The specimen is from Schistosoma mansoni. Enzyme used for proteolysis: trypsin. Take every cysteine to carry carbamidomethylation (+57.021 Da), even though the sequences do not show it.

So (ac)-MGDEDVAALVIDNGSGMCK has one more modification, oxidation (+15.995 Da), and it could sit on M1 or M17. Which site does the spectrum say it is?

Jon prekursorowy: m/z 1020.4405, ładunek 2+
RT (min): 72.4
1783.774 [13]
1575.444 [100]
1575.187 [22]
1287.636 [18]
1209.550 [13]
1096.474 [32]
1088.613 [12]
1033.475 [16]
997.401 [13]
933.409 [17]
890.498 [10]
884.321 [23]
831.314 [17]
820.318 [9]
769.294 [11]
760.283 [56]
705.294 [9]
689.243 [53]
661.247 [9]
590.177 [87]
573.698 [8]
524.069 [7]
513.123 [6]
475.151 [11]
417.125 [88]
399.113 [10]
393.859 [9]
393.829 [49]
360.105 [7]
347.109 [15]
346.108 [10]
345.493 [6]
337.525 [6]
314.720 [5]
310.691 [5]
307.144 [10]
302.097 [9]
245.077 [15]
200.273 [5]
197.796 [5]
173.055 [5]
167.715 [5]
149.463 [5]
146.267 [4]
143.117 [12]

M17 is the site: (ac)-MGDEDVAALVIDNGSGM(ox)CK. Judged by b5 at 590.177, b6 at 689.243 and b7 at 760.283, the fit is to M17 and not to M1.

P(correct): 99%
Peak labels: 302.10 (int. GDE); 307.14 (y2); 346.11 (b3); 360.11 (int. DED); 417.13 (int. GDED); 475.15 (b4); 590.18 (b5); 661.25 (a6); 689.24 (b6); 705.29 (y7-CH4SO); 760.28 (b7); 769.29 (y7); 820.32 (y8-CH4SO); 831.31 (b8); 884.32 (y8); 933.41 (y9-CH4SO); 997.40 (y9); 1096.47 (y10); 1209.55 (y11); 1287.64 (y13-CH4SO)